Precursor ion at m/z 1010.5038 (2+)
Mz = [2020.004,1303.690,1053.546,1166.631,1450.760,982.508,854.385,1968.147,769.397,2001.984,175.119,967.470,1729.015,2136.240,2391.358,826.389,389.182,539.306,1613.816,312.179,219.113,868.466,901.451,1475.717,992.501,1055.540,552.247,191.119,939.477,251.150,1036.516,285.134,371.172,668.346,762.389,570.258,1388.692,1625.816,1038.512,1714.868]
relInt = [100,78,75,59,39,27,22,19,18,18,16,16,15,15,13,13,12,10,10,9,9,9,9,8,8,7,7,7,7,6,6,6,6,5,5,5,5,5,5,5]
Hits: {"AFSTYFHLANVTEQVHR": "firm"}
Formula: C92H134N26O26
Monoisotopic mass: 2018.9963 Da
Share of listed intensity explained: 82%
Bond coverage: 14 of 16
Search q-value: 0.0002
Neutral mass: 2018.993 Da
Residues the ladder does not order: A1-F2, Q14-V15
Labelled peaks: 175.119 y(1), 191.119 a(2), 219.113 b(2), 251.150 internal-HL, 285.134 internal-FH, 312.179 y(2), 389.182 b(4)-H2O, 539.306 y(4), 552.247 b(5)-H2O, 570.258 b(5), 668.346 y(5), 769.397 y(6), 826.389 a(7), 854.385 b(7), 868.466 y(7), 901.451 y(15)^2, 939.477 a(8), 967.470 b(8), 982.508 y(8), 1036.516 y(9)-NH3, 1038.512 b(9), 1053.546 y(9), 1166.631 y(10), 1303.690 y(11), 1450.760 y(12), 1613.816 y(13), 1714.868 y(14), 2020.004 prec

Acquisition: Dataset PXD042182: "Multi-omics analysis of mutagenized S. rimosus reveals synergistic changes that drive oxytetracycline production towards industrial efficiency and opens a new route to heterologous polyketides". The sample was obtained from Streptomyces rimosus subsp. rimosus. Experimental condition: material: cells. The protease used was trypsin. Spectrometer: Q Exactive HF. Where isotope peaks gave a fragment's charge, it was converted to its singly charged m/z.